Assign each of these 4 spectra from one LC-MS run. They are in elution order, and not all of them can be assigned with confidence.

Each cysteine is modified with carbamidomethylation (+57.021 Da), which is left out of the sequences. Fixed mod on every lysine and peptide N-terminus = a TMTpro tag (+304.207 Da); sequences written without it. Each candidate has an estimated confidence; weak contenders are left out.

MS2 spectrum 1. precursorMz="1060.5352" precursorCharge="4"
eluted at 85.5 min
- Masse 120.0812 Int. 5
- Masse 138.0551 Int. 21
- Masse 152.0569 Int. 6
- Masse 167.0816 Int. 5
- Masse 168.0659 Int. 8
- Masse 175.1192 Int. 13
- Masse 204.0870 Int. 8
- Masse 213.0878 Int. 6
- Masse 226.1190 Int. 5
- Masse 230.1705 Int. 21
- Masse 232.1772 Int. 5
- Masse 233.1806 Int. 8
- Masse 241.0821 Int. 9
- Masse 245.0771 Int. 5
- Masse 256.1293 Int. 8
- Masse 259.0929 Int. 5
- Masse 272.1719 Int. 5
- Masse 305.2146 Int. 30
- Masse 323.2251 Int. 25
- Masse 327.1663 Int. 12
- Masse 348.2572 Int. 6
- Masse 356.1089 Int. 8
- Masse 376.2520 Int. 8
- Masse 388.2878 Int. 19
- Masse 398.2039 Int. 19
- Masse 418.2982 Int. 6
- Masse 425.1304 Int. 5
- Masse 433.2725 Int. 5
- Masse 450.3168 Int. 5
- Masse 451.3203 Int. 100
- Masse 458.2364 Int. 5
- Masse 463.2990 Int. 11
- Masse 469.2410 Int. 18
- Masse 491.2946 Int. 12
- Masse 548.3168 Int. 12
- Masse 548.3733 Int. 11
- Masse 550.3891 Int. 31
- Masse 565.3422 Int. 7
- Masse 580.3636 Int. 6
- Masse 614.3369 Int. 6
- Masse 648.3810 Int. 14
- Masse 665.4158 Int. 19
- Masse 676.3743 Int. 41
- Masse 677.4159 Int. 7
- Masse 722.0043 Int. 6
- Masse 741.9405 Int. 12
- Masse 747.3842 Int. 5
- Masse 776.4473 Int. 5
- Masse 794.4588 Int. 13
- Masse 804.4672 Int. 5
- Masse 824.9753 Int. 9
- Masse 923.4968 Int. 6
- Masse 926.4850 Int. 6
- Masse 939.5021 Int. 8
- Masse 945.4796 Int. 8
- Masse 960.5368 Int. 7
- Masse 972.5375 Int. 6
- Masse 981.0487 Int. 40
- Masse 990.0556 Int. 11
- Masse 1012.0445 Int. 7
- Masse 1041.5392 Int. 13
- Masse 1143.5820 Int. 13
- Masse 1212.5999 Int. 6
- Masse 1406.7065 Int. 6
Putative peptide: WGQPPS[Phospho]PTPVPRPPDADPNTPS[Phospho]PKPLEGRPER with an M+1 precursor (confidence 70%); else WGQPPSPT[Phospho]PVPRPPDADPNTPS[Phospho]PKPLEGRPER with an M+1 precursor (confidence 20%)
These differ only in where the modification sits.
Peak identities (top candidate):
- Masse 120.0812 Int. 5 (?)
- Masse 138.0551 Int. 21 (?)
- Masse 152.0569 Int. 6 (?)
- Masse 167.0816 Int. 5 (?)
- Masse 168.0659 Int. 8 (?)
- Masse 175.1192 Int. 13 (y1)
- Masse 204.0870 Int. 8 (?)
- Masse 213.0878 Int. 6 (?)
- Masse 226.1190 Int. 5 (?)
- Masse 230.1705 Int. 21 (?)
- Masse 232.1772 Int. 5 (?)
- Masse 233.1806 Int. 8 (?)
- Masse 241.0821 Int. 9 (?)
- Masse 245.0771 Int. 5 (?)
- Masse 256.1293 Int. 8 (?)
- Masse 259.0929 Int. 5 (?)
- Masse 272.1719 Int. 5 (?)
- Masse 305.2146 Int. 30 (intact tag)
- Masse 323.2251 Int. 25 (?)
- Masse 327.1663 Int. 12 (?)
- Masse 348.2572 Int. 6 (?)
- Masse 356.1089 Int. 8 (?)
- Masse 376.2520 Int. 8 (?)
- Masse 388.2878 Int. 19 (?)
- Masse 398.2039 Int. 19 (?)
- Masse 418.2982 Int. 6 (?)
- Masse 425.1304 Int. 5 (?)
- Masse 433.2725 Int. 5 (?)
- Masse 450.3168 Int. 5 (?)
- Masse 451.3203 Int. 100 (?)
- Masse 458.2364 Int. 5 (?)
- Masse 463.2990 Int. 11 (a1)
- Masse 469.2410 Int. 18 (?)
- Masse 491.2946 Int. 12 (b1)
- Masse 548.3168 Int. 12 (b2)
- Masse 548.3733 Int. 11 (?)
- Masse 550.3891 Int. 31 (?)
- Masse 565.3422 Int. 7 (?)
- Masse 580.3636 Int. 6 (?)
- Masse 614.3369 Int. 6 (y5)
- Masse 648.3810 Int. 14 (a3)
- Masse 665.4158 Int. 19 (?)
- Masse 676.3743 Int. 41 (b3)
- Masse 677.4159 Int. 7 (?)
- Masse 722.0043 Int. 6 (?)
- Masse 741.9405 Int. 12 (y10++)
- Masse 747.3842 Int. 5 (?)
- Masse 776.4473 Int. 5 (y11-H3PO4++)
- Masse 794.4588 Int. 13 (?)
- Masse 804.4672 Int. 5 (?)
- Masse 824.9753 Int. 9 (y12-H3PO4++)
- Masse 923.4968 Int. 6 (?)
- Masse 926.4850 Int. 6 (?)
- Masse 939.5021 Int. 8 (b6-H3PO4)
- Masse 945.4796 Int. 8 (?)
- Masse 960.5368 Int. 7 (?)
- Masse 972.5375 Int. 6 (?)
- Masse 981.0487 Int. 40 (y15-H3PO4++)
- Masse 990.0556 Int. 11 (?)
- Masse 1012.0445 Int. 7 (?)
- Masse 1041.5392 Int. 13 (b17-H3PO4++)
- Masse 1143.5820 Int. 13 (?)
- Masse 1212.5999 Int. 6 (?)
- Masse 1406.7065 Int. 6 (?)

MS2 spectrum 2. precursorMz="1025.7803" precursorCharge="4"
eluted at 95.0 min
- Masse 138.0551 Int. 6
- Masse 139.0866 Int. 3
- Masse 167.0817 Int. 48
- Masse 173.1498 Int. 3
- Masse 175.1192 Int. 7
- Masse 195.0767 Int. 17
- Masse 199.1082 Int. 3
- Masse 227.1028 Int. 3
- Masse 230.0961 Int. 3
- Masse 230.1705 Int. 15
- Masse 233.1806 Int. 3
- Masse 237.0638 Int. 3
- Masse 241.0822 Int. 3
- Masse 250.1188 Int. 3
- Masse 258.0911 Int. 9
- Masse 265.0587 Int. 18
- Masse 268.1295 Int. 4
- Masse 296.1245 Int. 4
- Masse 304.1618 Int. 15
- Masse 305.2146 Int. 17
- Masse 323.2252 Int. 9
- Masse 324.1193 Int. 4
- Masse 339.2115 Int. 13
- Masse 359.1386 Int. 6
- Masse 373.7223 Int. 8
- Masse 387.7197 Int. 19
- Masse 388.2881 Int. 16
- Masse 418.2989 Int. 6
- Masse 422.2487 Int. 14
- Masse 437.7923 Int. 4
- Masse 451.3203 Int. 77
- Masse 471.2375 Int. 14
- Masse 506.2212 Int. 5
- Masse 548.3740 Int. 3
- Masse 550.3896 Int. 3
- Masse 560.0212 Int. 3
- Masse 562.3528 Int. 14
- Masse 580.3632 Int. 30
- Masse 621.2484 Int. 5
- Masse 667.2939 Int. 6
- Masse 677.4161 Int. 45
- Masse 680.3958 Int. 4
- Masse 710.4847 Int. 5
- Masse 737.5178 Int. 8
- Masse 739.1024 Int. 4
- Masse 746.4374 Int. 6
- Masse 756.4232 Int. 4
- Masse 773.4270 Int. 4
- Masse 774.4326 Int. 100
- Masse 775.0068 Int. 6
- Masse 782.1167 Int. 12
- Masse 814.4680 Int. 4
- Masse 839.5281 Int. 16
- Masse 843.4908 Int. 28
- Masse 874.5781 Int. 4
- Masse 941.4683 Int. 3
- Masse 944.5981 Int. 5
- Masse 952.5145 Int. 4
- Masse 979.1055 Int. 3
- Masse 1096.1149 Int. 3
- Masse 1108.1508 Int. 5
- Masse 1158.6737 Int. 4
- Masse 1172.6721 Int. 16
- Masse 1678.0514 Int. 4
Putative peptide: KHIKEEPLS[Phospho]EEEPCTSTAVPS[Phospho]PEK with an M+1 precursor (confidence 98%)
Peak identities:
- Masse 138.0551 Int. 6 (?)
- Masse 139.0866 Int. 3 (?)
- Masse 167.0817 Int. 48 (?)
- Masse 173.1498 Int. 3 (?)
- Masse 175.1192 Int. 7 (?)
- Masse 195.0767 Int. 17 (?)
- Masse 199.1082 Int. 3 (EP-CO internal)
- Masse 227.1028 Int. 3 (EP internal)
- Masse 230.0961 Int. 3 (PC-CO internal)
- Masse 230.1705 Int. 15 (?)
- Masse 233.1806 Int. 3 (?)
- Masse 237.0638 Int. 3 (PS[Phospho]-CO internal)
- Masse 241.0822 Int. 3 (?)
- Masse 250.1188 Int. 3 (?)
- Masse 258.0911 Int. 9 (PC internal)
- Masse 265.0587 Int. 18 (PS[Phospho] internal)
- Masse 268.1295 Int. 4 (?)
- Masse 296.1245 Int. 4 (?)
- Masse 304.1618 Int. 15 (?)
- Masse 305.2146 Int. 17 (intact tag)
- Masse 323.2252 Int. 9 (?)
- Masse 324.1193 Int. 4 (?)
- Masse 339.2115 Int. 13 (y3++)
- Masse 359.1386 Int. 6 (PCT internal)
- Masse 373.7223 Int. 8 (y4-H3PO4++)
- Masse 387.7197 Int. 19 (?)
- Masse 388.2881 Int. 16 (?)
- Masse 418.2989 Int. 6 (?)
- Masse 422.2487 Int. 14 (y5-H3PO4++)
- Masse 437.7923 Int. 4 (b2++)
- Masse 451.3203 Int. 77 (y1)
- Masse 471.2375 Int. 14 (y5++)
- Masse 506.2212 Int. 5 (?)
- Masse 548.3740 Int. 3 (?)
- Masse 550.3896 Int. 3 (?)
- Masse 560.0212 Int. 3 (b6+++)
- Masse 562.3528 Int. 14 (y2-H2O)
- Masse 580.3632 Int. 30 (y2)
- Masse 621.2484 Int. 5 (?)
- Masse 667.2939 Int. 6 (?)
- Masse 677.4161 Int. 45 (y3)
- Masse 680.3958 Int. 4 (?)
- Masse 710.4847 Int. 5 (b4++)
- Masse 737.5178 Int. 8 (b1)
- Masse 739.1024 Int. 4 (?)
- Masse 746.4374 Int. 6 (y4-H3PO4)
- Masse 756.4232 Int. 4 (?)
- Masse 773.4270 Int. 4 (?)
- Masse 774.4326 Int. 100 (?)
- Masse 775.0068 Int. 6 (b5++)
- Masse 782.1167 Int. 12 (?)
- Masse 814.4680 Int. 4 (?)
- Masse 839.5281 Int. 16 (b6++)
- Masse 843.4908 Int. 28 (y5-H3PO4)
- Masse 874.5781 Int. 4 (b2)
- Masse 941.4683 Int. 3 (y5)
- Masse 944.5981 Int. 5 (b8++)
- Masse 952.5145 Int. 4 (?)
- Masse 979.1055 Int. 3 (b9-H3PO4++)
- Masse 1096.1149 Int. 3 (?)
- Masse 1108.1508 Int. 5 (b11-H3PO4++)
- Masse 1158.6737 Int. 4 (?)
- Masse 1172.6721 Int. 16 (b12-H3PO4++)
- Masse 1678.0514 Int. 4 (b6)

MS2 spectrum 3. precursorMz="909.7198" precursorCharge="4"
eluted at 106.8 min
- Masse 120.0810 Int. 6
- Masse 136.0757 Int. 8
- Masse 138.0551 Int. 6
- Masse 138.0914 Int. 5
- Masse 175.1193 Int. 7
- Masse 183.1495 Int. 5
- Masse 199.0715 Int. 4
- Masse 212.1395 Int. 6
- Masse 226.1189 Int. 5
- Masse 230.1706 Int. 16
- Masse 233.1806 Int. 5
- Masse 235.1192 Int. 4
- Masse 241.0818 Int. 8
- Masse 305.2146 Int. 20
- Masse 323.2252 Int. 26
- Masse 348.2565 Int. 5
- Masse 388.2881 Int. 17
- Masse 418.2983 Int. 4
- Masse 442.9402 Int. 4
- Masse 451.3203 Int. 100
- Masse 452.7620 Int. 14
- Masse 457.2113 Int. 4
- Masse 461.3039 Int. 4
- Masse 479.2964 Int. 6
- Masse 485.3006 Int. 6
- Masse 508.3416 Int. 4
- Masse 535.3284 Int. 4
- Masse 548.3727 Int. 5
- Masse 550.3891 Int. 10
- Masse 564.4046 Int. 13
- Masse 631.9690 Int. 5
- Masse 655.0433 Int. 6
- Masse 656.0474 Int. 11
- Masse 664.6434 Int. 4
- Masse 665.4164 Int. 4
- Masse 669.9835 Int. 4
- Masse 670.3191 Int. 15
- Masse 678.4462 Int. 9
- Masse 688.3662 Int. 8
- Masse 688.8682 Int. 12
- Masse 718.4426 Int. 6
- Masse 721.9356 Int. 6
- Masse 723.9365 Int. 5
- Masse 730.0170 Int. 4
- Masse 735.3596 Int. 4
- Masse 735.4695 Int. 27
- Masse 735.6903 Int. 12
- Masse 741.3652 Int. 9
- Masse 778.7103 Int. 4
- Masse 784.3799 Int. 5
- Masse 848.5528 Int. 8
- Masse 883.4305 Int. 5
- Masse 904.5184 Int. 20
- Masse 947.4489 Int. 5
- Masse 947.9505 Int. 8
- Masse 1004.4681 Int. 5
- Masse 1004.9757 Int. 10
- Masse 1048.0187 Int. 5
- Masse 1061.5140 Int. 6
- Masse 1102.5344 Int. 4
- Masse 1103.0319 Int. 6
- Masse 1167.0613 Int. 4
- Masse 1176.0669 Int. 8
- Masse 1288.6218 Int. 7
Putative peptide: RITNDAREDEMEENLT[Phospho]QVGSILGNLK with an M+2 precursor (confidence 65%); else RITNDAREDEMEENLTQVGS[Phospho]ILGNLK with an M+2 precursor (confidence 20%)
These differ only in where the modification sits.
Peak identities (top candidate):
- Masse 120.0810 Int. 6 (?)
- Masse 136.0757 Int. 8 (?)
- Masse 138.0551 Int. 6 (?)
- Masse 138.0914 Int. 5 (?)
- Masse 175.1193 Int. 7 (?)
- Masse 183.1495 Int. 5 (?)
- Masse 199.0715 Int. 4 (?)
- Masse 212.1395 Int. 6 (?)
- Masse 226.1189 Int. 5 (?)
- Masse 230.1706 Int. 16 (?)
- Masse 233.1806 Int. 5 (?)
- Masse 235.1192 Int. 4 (?)
- Masse 241.0818 Int. 8 (?)
- Masse 305.2146 Int. 20 (intact tag)
- Masse 323.2252 Int. 26 (?)
- Masse 348.2565 Int. 5 (?)
- Masse 388.2881 Int. 17 (?)
- Masse 418.2983 Int. 4 (?)
- Masse 442.9402 Int. 4 (?)
- Masse 451.3203 Int. 100 (y1)
- Masse 452.7620 Int. 14 (b5++)
- Masse 457.2113 Int. 4 (?)
- Masse 461.3039 Int. 4 (?)
- Masse 479.2964 Int. 6 (?)
- Masse 485.3006 Int. 6 (?)
- Masse 508.3416 Int. 4 (?)
- Masse 535.3284 Int. 4 (?)
- Masse 548.3727 Int. 5 (?)
- Masse 550.3891 Int. 10 (?)
- Masse 564.4046 Int. 13 (y2)
- Masse 631.9690 Int. 5 (b13+++)
- Masse 655.0433 Int. 6 (?)
- Masse 656.0474 Int. 11 (?)
- Masse 664.6434 Int. 4 (?)
- Masse 665.4164 Int. 4 (?)
- Masse 669.9835 Int. 4 (b14+++)
- Masse 670.3191 Int. 15 (b14+++ isotope)
- Masse 678.4462 Int. 9 (y3)
- Masse 688.3662 Int. 8 (b9++)
- Masse 688.8682 Int. 12 (b9++ isotope)
- Masse 718.4426 Int. 6 (y4-NH3)
- Masse 721.9356 Int. 6 (?)
- Masse 723.9365 Int. 5 (?)
- Masse 730.0170 Int. 4 (?)
- Masse 735.3596 Int. 4 (?)
- Masse 735.4695 Int. 27 (y4)
- Masse 735.6903 Int. 12 (?)
- Masse 741.3652 Int. 9 (?)
- Masse 778.7103 Int. 4 (?)
- Masse 784.3799 Int. 5 (?)
- Masse 848.5528 Int. 8 (y5)
- Masse 883.4305 Int. 5 (?)
- Masse 904.5184 Int. 20 (b5)
- Masse 947.4489 Int. 5 (b13++)
- Masse 947.9505 Int. 8 (b13++ isotope)
- Masse 1004.4681 Int. 5 (b14++)
- Masse 1004.9757 Int. 10 (b14++ isotope)
- Masse 1048.0187 Int. 5 (?)
- Masse 1061.5140 Int. 6 (?)
- Masse 1102.5344 Int. 4 (b16-H3PO4++)
- Masse 1103.0319 Int. 6 (b16-H3PO4++ isotope)
- Masse 1167.0613 Int. 4 (?)
- Masse 1176.0669 Int. 8 (?)
- Masse 1288.6218 Int. 7 (?)

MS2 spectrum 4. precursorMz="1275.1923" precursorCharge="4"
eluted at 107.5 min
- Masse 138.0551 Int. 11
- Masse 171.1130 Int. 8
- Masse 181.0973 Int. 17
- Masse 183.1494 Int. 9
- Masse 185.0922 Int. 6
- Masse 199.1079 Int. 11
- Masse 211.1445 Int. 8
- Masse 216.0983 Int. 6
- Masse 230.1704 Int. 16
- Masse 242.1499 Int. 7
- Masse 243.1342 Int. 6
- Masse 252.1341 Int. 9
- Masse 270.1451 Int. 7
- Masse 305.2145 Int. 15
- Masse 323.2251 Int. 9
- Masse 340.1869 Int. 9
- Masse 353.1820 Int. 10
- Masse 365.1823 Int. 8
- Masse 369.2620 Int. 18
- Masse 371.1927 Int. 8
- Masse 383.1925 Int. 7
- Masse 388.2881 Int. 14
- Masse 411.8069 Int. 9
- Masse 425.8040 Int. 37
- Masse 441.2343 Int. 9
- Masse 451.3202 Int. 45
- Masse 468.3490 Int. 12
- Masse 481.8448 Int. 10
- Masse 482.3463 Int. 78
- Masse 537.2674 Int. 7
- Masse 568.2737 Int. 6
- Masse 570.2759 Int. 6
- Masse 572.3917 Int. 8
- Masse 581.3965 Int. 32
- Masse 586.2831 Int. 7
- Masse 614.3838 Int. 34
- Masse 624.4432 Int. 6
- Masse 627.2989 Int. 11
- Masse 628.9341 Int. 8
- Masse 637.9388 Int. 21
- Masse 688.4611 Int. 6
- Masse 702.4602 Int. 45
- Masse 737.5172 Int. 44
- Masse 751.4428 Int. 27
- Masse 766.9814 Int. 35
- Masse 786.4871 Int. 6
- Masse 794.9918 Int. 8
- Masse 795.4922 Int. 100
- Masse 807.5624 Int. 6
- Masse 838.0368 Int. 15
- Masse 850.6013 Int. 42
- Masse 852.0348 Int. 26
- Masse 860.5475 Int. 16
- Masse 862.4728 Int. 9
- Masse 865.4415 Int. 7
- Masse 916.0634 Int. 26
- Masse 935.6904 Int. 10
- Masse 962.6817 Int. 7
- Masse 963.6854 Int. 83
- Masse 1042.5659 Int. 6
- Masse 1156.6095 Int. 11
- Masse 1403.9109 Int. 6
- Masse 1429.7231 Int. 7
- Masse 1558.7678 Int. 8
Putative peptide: KIIPTLEEGLQLPSPTATSQLPLESDAVECLNYQHYK with an M+2 precursor (confidence 65%); else KIIPTLEEGLQLPSPTATSQ[Deamidated]LPLESDAVECLNYQHYK with an M+1 precursor (confidence 25%)
The extra dalton could be deamidation or an isotope peak.
Peak identities (top candidate):
- Masse 138.0551 Int. 11 (?)
- Masse 171.1130 Int. 8 (GL internal)
- Masse 181.0973 Int. 17 (PT-H2O internal)
- Masse 183.1494 Int. 9 (IP-CO internal)
- Masse 185.0922 Int. 6 (PS internal)
- Masse 199.1079 Int. 11 (PT internal)
- Masse 211.1445 Int. 8 (IP internal)
- Masse 216.0983 Int. 6 (SQ internal)
- Masse 230.1704 Int. 16 (?)
- Masse 242.1499 Int. 7 (LQ internal)
- Masse 243.1342 Int. 6 (LE internal)
- Masse 252.1341 Int. 9 (PTA-H2O internal)
- Masse 270.1451 Int. 7 (PTA internal)
- Masse 305.2145 Int. 15 (intact tag)
- Masse 323.2251 Int. 9 (?)
- Masse 340.1869 Int. 9 (PLE internal)
- Masse 353.1820 Int. 10 (?)
- Masse 365.1823 Int. 8 (?)
- Masse 369.2620 Int. 18 (b1++)
- Masse 371.1927 Int. 8 (PTAT internal)
- Masse 383.1925 Int. 7 (PSPT internal)
- Masse 388.2881 Int. 14 (?)
- Masse 411.8069 Int. 9 (?)
- Masse 425.8040 Int. 37 (b2++)
- Masse 441.2343 Int. 9 (PTLE internal)
- Masse 451.3202 Int. 45 (y1)
- Masse 468.3490 Int. 12 (?)
- Masse 481.8448 Int. 10 (?)
- Masse 482.3463 Int. 78 (b3++)
- Masse 537.2674 Int. 7 (?)
- Masse 568.2737 Int. 6 (?)
- Masse 570.2759 Int. 6 (PTLEE internal)
- Masse 572.3917 Int. 8 (b5-H2O++)
- Masse 581.3965 Int. 32 (b5++)
- Masse 586.2831 Int. 7 (PTATSQ internal)
- Masse 614.3838 Int. 34 (y2)
- Masse 624.4432 Int. 6 (?)
- Masse 627.2989 Int. 11 (PTLEEG internal)
- Masse 628.9341 Int. 8 (b6-H2O++)
- Masse 637.9388 Int. 21 (b6++)
- Masse 688.4611 Int. 6 (?)
- Masse 702.4602 Int. 45 (b7++)
- Masse 737.5172 Int. 44 (b1)
- Masse 751.4428 Int. 27 (y3)
- Masse 766.9814 Int. 35 (b8++)
- Masse 786.4871 Int. 6 (b9-H2O++)
- Masse 794.9918 Int. 8 (?)
- Masse 795.4922 Int. 100 (b9++)
- Masse 807.5624 Int. 6 (?)
- Masse 838.0368 Int. 15 (?)
- Masse 850.6013 Int. 42 (b2)
- Masse 852.0348 Int. 26 (b10++)
- Masse 860.5475 Int. 16 (?)
- Masse 862.4728 Int. 9 (y4-NH3)
- Masse 865.4415 Int. 7 (?)
- Masse 916.0634 Int. 26 (b11++)
- Masse 935.6904 Int. 10 (a3)
- Masse 962.6817 Int. 7 (?)
- Masse 963.6854 Int. 83 (b3)
- Masse 1042.5659 Int. 6 (y5)
- Masse 1156.6095 Int. 11 (y6)
- Masse 1403.9109 Int. 6 (b7)
- Masse 1429.7231 Int. 7 (y8)
- Masse 1558.7678 Int. 8 (y9)

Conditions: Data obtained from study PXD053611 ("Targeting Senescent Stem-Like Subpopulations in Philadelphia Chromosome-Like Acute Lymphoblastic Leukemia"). Organism of origin: Mus musculus. The sample: run type: fraction series; material: leukemia cells from xenograft; health: CRLF2-rearranged Ph-like B-cell acute lymphoblastic leukemia; treatment: ruxolitinib in vivo; extract: TiO2 phosphopeptide enrichment; mixed channels: ruxolitinib 0, 3, 7, 28, 56 days in two xenograft models; fraction: 17. Proteins were cut into peptides with trypsin. The instrument was Q Exactive HF, and the fragmentation method was HCD.